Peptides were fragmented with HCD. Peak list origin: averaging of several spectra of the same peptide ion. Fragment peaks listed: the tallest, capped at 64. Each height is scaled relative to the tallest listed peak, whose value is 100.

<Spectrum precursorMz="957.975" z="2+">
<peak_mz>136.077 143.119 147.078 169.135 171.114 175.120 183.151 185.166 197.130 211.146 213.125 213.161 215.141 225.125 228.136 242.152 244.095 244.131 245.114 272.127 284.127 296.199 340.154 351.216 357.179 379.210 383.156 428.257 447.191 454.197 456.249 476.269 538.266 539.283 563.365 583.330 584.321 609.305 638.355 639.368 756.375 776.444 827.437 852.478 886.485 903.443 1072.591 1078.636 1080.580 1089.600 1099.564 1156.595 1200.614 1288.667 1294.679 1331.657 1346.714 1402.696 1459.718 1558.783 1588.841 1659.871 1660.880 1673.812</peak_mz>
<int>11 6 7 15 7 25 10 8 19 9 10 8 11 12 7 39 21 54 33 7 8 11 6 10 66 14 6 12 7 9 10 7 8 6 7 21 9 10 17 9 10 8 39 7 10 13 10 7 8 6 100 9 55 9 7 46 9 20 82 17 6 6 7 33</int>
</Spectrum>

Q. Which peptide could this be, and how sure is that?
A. IQDVGAMTPVFFAFTDR (confident)

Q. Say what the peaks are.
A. {"int. PV-CO": 169.135, "y1": 175.120, "int. PV": 197.130, "b2-NH3": 225.125, "int. VGA": 228.136, "b2": 242.152, "int. QD": 244.095, "int. DVG": 272.127, "b3-NH3": 340.154, "b3": 357.179, "a4": 428.257, "b4": 456.249, "y4": 538.266, "y5": 609.305, "y6": 756.375, "y7": 903.443, "y9": 1099.564, "y10": 1200.614, "y11": 1331.657, "y12": 1402.696, "y13": 1459.718, "y14": 1558.783, "y15": 1673.812}

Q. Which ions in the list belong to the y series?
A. y1, y4, y5, y6, y7, y9, y10, y11, y12, y13, y14 and y15.